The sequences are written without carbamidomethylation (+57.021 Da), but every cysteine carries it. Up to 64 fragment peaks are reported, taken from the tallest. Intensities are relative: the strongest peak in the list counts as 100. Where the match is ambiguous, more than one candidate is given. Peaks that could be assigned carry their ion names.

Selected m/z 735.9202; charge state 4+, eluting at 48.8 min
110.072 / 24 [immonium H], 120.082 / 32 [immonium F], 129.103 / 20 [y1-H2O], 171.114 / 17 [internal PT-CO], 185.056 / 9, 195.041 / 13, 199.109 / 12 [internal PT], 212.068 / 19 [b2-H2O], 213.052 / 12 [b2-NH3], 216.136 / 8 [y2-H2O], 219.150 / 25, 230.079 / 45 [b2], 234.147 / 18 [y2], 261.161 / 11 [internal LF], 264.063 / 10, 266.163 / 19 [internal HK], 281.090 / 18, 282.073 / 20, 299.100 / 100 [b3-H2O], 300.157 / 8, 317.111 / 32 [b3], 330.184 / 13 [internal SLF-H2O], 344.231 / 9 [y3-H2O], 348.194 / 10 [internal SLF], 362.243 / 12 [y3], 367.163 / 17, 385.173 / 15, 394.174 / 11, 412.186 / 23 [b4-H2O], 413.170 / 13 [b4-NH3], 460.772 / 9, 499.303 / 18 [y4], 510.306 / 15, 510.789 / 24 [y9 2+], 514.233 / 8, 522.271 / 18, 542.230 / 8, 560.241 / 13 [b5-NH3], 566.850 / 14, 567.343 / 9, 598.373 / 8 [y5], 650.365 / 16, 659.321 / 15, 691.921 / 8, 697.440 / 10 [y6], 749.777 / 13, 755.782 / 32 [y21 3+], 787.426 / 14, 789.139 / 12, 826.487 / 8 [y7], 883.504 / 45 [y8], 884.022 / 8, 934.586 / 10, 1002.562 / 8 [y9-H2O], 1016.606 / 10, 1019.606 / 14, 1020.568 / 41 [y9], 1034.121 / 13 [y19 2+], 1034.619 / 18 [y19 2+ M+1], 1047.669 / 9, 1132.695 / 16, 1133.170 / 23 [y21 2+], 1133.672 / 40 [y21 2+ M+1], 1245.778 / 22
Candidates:
1. DNSLFVPTPVQRGALVLIHGEVVHKSK (probable, 90%)
Modifications: none | Chemical formula: C133H218N38O37 | Calculated monoisotopic mass: 2939.6345 Da | Source protein: Phytanoyl-CoA dioxygenase domain-containing protein 1 (PHYHD1, Q5SRE7) | Residues: 223-249 | Observed mass: 2939.652 Da | Residues the ladder does not order: D1-N2, L4-V6, P7-T8, P9-I18, S26-K27

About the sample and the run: Species of origin: Homo sapiens. The digesting enzyme was trypsin. Fragmentation type: HCD.